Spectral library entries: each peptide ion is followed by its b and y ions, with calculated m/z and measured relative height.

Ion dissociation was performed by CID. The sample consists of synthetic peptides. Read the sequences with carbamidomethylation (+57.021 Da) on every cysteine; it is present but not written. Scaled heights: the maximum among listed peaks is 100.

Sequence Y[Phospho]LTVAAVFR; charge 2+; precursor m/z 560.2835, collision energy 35
175.119 7 y1
322.187 100 y2
357.121 35 b2
421.256 62 y3
458.169 46 b3
492.293 61 y4
563.330 10 y5
628.274 38 b5
662.398 56 y6
699.311 39 b6
763.446 77 y7
798.380 65 b7
945.448 10 b8

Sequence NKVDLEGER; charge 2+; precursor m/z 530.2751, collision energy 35
175.119 3 y1
243.145 22 b2
342.214 35 b3
361.183 13 y3
457.241 13 b4
473.254 23 y8^2+
490.226 10 y4
570.325 4 b5
603.310 23 y5
699.367 6 b6
718.337 93 y6
817.405 100 y7
885.431 3 b8

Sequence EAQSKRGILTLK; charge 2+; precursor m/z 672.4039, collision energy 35
260.197 11 y2
329.146 6 b3
361.245 22 y3
416.178 3 b4
435.743 3 b8^2+
474.329 22 y4
492.285 14 b9^2+
508.335 22 y9^2+
542.809 19 b10^2+
544.273 19 b5
572.364 36 y10^2+
587.413 11 y5
599.351 100 b11^2+
607.883 44 y11^2+
644.434 39 y6
700.374 11 b6
757.395 8 b7
800.535 17 y7
870.479 36 b8
928.630 8 y8
983.563 47 b9
1015.662 14 y9
1084.611 11 b10
1143.721 3 y10
1197.695 25 b11
1214.758 3 y11